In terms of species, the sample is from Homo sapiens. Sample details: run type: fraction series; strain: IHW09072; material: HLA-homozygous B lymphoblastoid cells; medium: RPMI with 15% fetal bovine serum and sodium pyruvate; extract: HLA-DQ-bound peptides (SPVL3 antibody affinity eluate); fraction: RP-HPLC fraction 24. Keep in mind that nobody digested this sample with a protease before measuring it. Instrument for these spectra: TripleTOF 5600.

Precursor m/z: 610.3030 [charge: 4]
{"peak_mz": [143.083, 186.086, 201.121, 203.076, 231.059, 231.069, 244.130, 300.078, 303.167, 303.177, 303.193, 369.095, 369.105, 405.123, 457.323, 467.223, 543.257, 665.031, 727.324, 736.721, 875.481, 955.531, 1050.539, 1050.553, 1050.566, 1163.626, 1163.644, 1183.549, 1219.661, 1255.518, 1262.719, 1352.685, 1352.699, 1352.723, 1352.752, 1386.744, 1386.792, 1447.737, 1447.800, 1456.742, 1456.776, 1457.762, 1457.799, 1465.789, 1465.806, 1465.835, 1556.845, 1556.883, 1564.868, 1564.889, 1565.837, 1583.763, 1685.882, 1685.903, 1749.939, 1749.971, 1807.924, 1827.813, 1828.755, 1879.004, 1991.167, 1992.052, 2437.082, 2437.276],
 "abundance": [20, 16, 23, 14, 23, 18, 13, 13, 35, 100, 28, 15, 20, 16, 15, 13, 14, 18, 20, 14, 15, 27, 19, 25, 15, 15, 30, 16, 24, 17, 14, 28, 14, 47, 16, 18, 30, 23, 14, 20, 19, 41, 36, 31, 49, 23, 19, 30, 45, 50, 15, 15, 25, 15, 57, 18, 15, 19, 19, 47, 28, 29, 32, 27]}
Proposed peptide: DDSELEGQVISCLKLRYADQR
Match confidence: 0.90
Modified residues: none
Chemical formula: C102H168N30O37S
Monoisotopic mass: 2437.1907 Da
Error: -3.2 ppm
Bonds covered: 8 of 20
Source protein: Golgi apparatus protein 1 (GLG1, Q92896)
Residues: 959-979
Organism: Homo sapiens
Precursor neutral mass: 2437.183 Da
Order not shown by the fragments: S3-E4, G7-Q8, S11-D19, Q20-R21
Annotation: 303.177: y2+, 1352.699: y11+, 1465.789: y12+, 1564.868: y13+, 1749.939: y15+, 875.481: y15++, 1879.004: y16+, 1992.052: y17+, 736.721: y19+++, 231.059: b2+, 1447.800: y12-H2O+, 300.078: b3-H2O+